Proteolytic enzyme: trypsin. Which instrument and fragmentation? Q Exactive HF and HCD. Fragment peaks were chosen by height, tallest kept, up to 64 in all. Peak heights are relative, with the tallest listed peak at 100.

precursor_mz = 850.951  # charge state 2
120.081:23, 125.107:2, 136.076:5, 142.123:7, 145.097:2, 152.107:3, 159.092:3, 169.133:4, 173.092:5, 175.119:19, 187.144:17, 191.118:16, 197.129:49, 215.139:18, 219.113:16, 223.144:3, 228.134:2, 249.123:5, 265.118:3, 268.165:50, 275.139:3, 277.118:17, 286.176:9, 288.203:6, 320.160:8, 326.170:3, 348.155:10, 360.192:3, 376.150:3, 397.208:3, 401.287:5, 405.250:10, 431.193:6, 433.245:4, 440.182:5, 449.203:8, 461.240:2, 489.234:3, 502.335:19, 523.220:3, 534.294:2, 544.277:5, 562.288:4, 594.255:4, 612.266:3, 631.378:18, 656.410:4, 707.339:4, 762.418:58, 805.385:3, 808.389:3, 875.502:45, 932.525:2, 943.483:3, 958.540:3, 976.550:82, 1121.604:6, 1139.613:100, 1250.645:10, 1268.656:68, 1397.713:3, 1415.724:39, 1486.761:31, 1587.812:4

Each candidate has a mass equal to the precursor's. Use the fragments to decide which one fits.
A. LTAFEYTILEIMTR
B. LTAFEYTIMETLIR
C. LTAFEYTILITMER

B fits best.

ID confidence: 0.99
Interpreted peaks:
* 1139.613 = y9+
* 976.550 = y8+
* 1268.656 = y10+
* 762.418 = y6+
* 268.165 = b3-H2O+
* 197.129 = b2-H2O+
* 875.502 = y7+
* 1415.724 = y11+
* 1486.761 = y12+
* 120.081 = immonium F
* 502.335 = y4+
* 175.119 = y1+
* 631.378 = y5+
* 215.139 = b2+
* 187.144 = a2+
* 277.118 = int FE
* 191.118 = int AF-CO
* 219.113 = int AF
* 405.250 = a4+
* 348.155 = int AFE
* 1250.645 = y10-H2O+
* 286.176 = b3+
* 449.203 = int TAFE
* 320.160 = int TAF
* 288.203 = y2+
* 1121.604 = y9-H2O+
* 249.123 = int FE-CO
* 440.182 = int FEY
* 173.092 = int TA
* 401.287 = y3+
* 136.076 = immonium Y
* 544.277 = b5-H2O+
* 433.245 = b4+
* 1587.812 = y13+
* 562.288 = b5+
* 707.339 = b6-H2O+
* 808.389 = b7-H2O+
* 265.118 = int YT
* 958.540 = y8-H2O+
* 1397.713 = y11-H2O+
* 534.294 = a5+
* 145.097 = int TA-CO